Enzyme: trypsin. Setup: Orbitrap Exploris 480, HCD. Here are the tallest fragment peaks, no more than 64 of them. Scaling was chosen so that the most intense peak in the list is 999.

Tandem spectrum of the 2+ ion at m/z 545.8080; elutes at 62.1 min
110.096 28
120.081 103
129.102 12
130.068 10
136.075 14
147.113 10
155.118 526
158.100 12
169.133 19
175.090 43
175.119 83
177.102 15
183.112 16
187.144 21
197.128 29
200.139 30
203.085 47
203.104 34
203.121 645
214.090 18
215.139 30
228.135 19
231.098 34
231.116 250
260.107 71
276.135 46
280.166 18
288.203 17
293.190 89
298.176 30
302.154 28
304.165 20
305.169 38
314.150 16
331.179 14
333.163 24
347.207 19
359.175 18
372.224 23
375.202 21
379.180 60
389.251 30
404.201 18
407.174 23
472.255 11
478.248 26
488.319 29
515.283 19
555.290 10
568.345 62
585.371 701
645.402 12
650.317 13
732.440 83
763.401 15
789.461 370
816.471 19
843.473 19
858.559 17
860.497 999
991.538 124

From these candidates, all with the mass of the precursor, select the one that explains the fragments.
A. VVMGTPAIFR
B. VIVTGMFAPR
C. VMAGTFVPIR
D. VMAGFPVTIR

VMAGFPVTIR, choice D. b and y ions that find a matching peak: 2 for A, 2 for B, 9 for C and 13 for D.

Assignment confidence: almost certain, 99%
Peak annotations: {"120.081": "Imm-F", "169.133": "int. PV-CO", "175.090": "int. MA-CO", "175.119": "y1", "187.144": "int. TI-CO", "197.128": "int. PV", "203.085": "int. MA", "203.121": "a2", "215.139": "int. TI", "231.116": "b2", "260.107": "int. MAG", "276.135": "int. AGF", "280.166": "int. PVT-H2O", "288.203": "y2", "293.190": "y5 2+", "298.176": "int. PVT", "302.154": "b3", "331.179": "a4", "359.175": "b4", "372.224": "y3-NH3", "389.251": "y3", "407.174": "int. MAGF", "488.319": "y4", "568.345": "y5-NH3", "585.371": "y5", "732.440": "y6", "789.461": "y7", "843.473": "y8-NH3", "860.497": "y8", "991.538": "y9"}